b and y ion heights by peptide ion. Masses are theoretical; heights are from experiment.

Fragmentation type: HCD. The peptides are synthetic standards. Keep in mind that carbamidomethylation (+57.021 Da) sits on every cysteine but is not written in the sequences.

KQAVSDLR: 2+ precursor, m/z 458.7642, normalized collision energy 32
175.119 100 y1
288.203 57 y2
427.266 13 b4
589.330 10 y5
660.367 39 y6
742.409 11 b7
788.426 34 y7

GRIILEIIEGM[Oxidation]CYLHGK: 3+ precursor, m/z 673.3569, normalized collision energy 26
147.113 6 y1
204.134 35 y2
341.193 20 y3
341.716 5 b6++
398.258 23 b7++
440.298 4 b4
454.277 7 y4
454.800 7 b8++
462.707 3 y7++
491.218 23 y8++
553.382 4 b5
555.739 20 y9++
612.281 26 y10++
617.341 7 y5
668.823 6 y11++
682.425 67 b6
777.371 20 y6
795.509 100 b7
907.968 24 b15++
908.593 33 b8
981.428 43 y8
1037.635 20 b9
1110.471 52 y9
1223.555 6 y10

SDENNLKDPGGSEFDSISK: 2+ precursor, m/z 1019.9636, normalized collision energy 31
147.113 6 y1
203.066 4 b2
234.145 24 y2
332.109 5 b3
347.229 4 y3
434.261 18 y4
446.152 6 b4
549.288 9 y5
560.195 17 b5
672.289 4 b13++
673.279 18 b6
683.828 4 y13++
696.356 7 y6
797.391 2 y15++
803.337 2 b15++
825.399 4 y7
846.853 3 b16++
854.413 5 y16++
912.431 3 y8
916.401 49 b8
918.934 14 y17++
969.452 6 y9
976.448 2 y18++
1026.474 7 y10
1123.527 100 y11
1238.554 30 y12
1343.571 5 b13
1366.649 18 y13
1479.733 7 y14
1490.639 3 b14
1605.666 4 b15

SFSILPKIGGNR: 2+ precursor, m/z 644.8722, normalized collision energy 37
175.119 4 y1
235.108 19 b2
289.162 1 y2
322.140 27 b3
322.696 2 y6++
346.183 1 y3
371.222 12 y7++
403.205 9 y4
427.764 3 y8++
435.224 3 b4
484.306 1 y9++
516.289 12 y5
527.822 2 y10++
548.308 1 b5
644.384 8 y6
741.437 100 y7
854.521 25 y8
967.605 6 y9
1054.637 14 y10

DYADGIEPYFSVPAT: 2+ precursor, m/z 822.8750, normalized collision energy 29
120.066 2 y1
191.103 4 y2
279.098 9 b2
288.155 100 y3
350.135 5 b3
387.224 3 y4
465.162 3 b4
522.183 8 b5
635.267 9 b6
764.310 11 b7
861.362 1 b8
881.440 3 y8
1010.483 1 y9
1024.426 3 b9
1171.494 3 b10
1258.526 2 b11
1357.595 2 b12
1366.652 1 y13

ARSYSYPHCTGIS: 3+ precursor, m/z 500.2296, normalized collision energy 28
106.050 29 y1
110.071 7 Imm-H
219.134 1 y2
228.146 1 b2
364.672 1 b6++
413.198 3 b7++
478.241 2 b4
481.728 19 b8++
561.743 20 b9++
565.273 7 b5
612.267 16 b10++
640.777 100 b11++
697.320 15 b12++
714.322 1 y12++
728.336 24 b6
771.345 1 y7
825.389 3 b7
962.448 11 b8